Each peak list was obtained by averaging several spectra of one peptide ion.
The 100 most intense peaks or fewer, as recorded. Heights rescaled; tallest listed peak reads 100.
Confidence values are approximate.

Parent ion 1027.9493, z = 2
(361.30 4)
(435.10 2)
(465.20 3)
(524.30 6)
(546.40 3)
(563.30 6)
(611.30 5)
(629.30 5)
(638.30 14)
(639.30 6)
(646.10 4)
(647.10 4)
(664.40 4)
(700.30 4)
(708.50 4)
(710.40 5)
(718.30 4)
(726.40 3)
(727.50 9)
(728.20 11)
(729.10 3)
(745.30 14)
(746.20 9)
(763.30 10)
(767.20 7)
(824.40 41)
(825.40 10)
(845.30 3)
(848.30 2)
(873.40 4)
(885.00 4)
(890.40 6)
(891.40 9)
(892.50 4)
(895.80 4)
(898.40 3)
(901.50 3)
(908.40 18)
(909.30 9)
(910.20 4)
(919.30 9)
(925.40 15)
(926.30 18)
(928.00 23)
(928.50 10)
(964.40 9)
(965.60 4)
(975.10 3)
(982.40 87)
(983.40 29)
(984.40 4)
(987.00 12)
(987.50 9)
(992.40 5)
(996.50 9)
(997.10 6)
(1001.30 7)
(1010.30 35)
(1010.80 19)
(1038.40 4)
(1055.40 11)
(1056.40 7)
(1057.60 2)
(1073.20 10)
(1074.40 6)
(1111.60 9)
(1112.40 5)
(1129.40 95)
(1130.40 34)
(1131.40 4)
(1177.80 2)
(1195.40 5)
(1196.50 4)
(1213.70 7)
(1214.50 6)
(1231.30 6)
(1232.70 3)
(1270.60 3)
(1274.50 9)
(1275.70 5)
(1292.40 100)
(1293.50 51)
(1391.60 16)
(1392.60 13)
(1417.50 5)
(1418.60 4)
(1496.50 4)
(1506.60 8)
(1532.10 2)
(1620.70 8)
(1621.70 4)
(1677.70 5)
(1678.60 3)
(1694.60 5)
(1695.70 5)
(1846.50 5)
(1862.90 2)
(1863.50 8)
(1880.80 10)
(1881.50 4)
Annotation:
- y2+ +WR, 361.30
- y3+ +Y, 524.30
- y4+ +N, 638.30
- y5+ +E, 767.20
- y6+ +G, 824.40
- y7+ +T, 925.40
- y8+ +G, 982.40
- y9+ +F, 1129.40
- y10+ +Y, 1292.40
- y11+ +V, 1391.60
- y12+ +D, 1506.60
- y13+ +N, 1620.70
- y15++ +SM[+15.9949], 928.00
- b4+, 435.10
- b6+ +ND, 664.40
- b7+ +V, 763.30
- b8+ +Y, 926.30
- b9+ +F, 1073.20
- b11+ +GT, 1231.30
- b13+ +GE, 1417.50
- b15+ +NY, 1694.60
- b16+ +W, 1880.80
- y8-H2O+, 964.40
- y9-H2O+, 1111.60
- y10-H2O+, 1274.50
- b6-H2O+, 646.10
- b7-H2O+, 745.30
- b9-H2O+, 1055.40
- b12-H2O+, 1270.60
- b15-NH3+, 1677.70
- a8+, 898.40
- b8-H2O+ or y7-NH3+, 908.40
- y4+ M+1, 639.30
- y6+ M+1, 825.40
- y8-H2O+ M+1, 965.60
- y8+ M+1, 983.40
- y10-H2O+ M+1, 1275.70
- y10+ M+1, 1293.50
- y11+ M+1, 1392.60
- b13+ M+1, 1418.60
- y13+ M+1, 1621.70
- b15-NH3+ M+1, 1678.60
- b15+ M+1, 1695.70
Assignment: SLSM[+15.9949]NDVYFGTGENYWR
Match confidence: almost certain
Modified residues: oxidation on M4
Elemental formula: C91H127N23O30S
Monoisotopic mass: 2053.8840 Da
Backbone bonds with an ion: 14 of 16
Protein: Probable mannosyl-oligosaccharide glucosidase (SPAC6G10.09, O14255)
Organism: Schizosaccharomyces pombe

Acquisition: The biological material was derived from Schizosaccharomyces pombe. The data were collected using CID fragmentation. MS2 resolution: low (0.5 m/z tolerance).